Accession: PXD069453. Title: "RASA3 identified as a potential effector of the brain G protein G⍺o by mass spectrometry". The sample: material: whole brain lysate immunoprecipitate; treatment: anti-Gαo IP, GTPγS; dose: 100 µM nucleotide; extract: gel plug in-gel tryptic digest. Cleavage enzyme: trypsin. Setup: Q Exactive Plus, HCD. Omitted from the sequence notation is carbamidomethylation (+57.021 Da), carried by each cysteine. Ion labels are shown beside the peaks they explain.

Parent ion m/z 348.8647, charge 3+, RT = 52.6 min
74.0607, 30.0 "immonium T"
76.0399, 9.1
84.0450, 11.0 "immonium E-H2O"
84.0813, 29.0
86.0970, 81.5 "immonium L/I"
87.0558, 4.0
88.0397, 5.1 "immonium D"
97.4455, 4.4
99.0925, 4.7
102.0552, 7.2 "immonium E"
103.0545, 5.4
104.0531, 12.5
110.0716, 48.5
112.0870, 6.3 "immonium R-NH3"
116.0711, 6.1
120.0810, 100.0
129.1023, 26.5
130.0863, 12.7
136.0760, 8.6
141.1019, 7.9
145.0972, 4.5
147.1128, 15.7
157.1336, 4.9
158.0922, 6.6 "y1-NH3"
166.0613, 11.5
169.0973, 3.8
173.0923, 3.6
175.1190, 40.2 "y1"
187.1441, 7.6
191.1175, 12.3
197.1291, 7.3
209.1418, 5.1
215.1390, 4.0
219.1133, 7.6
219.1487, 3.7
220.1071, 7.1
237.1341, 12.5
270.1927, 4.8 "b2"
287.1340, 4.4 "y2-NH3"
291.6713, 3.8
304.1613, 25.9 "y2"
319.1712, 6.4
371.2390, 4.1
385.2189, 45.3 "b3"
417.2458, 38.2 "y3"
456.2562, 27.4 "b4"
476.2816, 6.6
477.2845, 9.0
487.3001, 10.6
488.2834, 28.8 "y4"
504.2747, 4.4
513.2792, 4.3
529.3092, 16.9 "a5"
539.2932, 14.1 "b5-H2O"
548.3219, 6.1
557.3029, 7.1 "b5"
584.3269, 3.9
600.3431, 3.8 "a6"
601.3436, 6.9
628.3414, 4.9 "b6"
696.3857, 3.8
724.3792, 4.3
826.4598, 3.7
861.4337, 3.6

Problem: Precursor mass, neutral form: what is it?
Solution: 1043.572 Da, obtained as 3 × (m/z − 1.00728).

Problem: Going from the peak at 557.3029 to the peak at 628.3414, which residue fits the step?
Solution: A difference of 71.0385 is observed; it matches alanine (A), residue mass 71.0371.

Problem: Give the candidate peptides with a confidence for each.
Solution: RLDATALER
Estimated probability: 0.99